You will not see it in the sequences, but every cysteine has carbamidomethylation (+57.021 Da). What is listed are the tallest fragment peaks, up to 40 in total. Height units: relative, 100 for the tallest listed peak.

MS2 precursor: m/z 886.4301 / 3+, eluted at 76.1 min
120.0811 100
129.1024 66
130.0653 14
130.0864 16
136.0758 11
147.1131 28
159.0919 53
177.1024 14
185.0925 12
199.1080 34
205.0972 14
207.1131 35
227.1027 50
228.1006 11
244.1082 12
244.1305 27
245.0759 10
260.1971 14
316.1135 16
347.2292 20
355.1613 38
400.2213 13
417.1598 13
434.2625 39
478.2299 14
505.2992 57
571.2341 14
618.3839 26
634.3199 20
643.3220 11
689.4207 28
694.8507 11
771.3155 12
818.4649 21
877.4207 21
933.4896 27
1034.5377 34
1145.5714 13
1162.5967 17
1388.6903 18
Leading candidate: SFKDGVWGFASSPEQTDEAIASSIK, probability 99%
Precursor error: +1.1 ppm
Organism: Treponema denticola
Measured neutral mass: 2656.268 Da
Residues whose order the peaks leave open: S1-D4, G5-V6, W7-G8, F9-S12, P13-E14
Labelled peaks:
Imm-F	120.08
y1-H2O	129.10
y5	505.30
Imm-W	159.09
internal PE	227.10
y4	434.26
internal PEQ	355.16
a2	207.11
y10	1034.54
internal PE-CO	199.11
y1	147.11
y7	689.42
y9	933.49
internal KD	244.13
y6	618.38
y8	818.46
b8	877.42
b6	634.32
y3	347.23
y13	1388.69
y11	1162.60
y1-NH3	130.09
internal DEA	316.11
y2	260.20
b4	478.23
internal GF-CO	177.10
internal GF	205.10
internal PEQTD	571.23
internal KDGV	400.22
y11-NH3	1145.57
internal TDEA	417.16
internal WG	244.11
internal SP	185.09
y13++	694.85
internal DE	245.08

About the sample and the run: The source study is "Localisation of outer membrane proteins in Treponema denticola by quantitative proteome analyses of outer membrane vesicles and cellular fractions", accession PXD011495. Sampled organism(s): Treponema denticola ATCC 35405. The proteins had been digested by trypsin. Note that the data were acquired on Q Exactive with HCD fragmentation.